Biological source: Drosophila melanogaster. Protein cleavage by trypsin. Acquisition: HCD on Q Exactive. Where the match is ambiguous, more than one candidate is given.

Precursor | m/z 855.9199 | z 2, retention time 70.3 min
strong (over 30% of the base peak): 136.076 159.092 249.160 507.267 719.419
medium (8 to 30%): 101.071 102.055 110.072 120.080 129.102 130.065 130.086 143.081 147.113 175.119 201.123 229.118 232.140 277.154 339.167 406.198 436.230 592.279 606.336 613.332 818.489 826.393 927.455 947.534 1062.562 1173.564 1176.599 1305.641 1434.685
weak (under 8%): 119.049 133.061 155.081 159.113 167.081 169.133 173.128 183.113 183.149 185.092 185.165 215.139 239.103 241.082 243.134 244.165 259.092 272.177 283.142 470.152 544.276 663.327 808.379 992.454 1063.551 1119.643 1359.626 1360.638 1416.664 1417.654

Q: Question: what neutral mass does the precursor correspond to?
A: It is 1709.825 Da, since (m/z − 1.00728) × 2 gives that value.

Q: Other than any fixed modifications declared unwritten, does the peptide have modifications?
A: Negative.

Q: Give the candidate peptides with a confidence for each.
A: YIEENDEVLVAGFGR (prob. 99%)

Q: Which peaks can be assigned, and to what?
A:
175.12 → y1
232.14 → y2
436.23 → y4
507.27 → y5
606.34 → y6
719.42 → y7
818.49 → y8
947.53 → y9
1062.56 → y10
1176.60 → y11
1305.64 → y12
1434.69 → y13
277.15 → b2
406.20 → b3
1416.66 → y13-H2O
1417.65 → y13-NH3
249.16 → a2
201.12 → int(EV-CO)
215.14 → int(IE-CO)
229.12 → int(EV)
241.08 → int(EE-H2O)
243.13 → int(IE)
259.09 → int(EE)
102.06 → E immonium
120.08 → F immonium
136.08 → Y immonium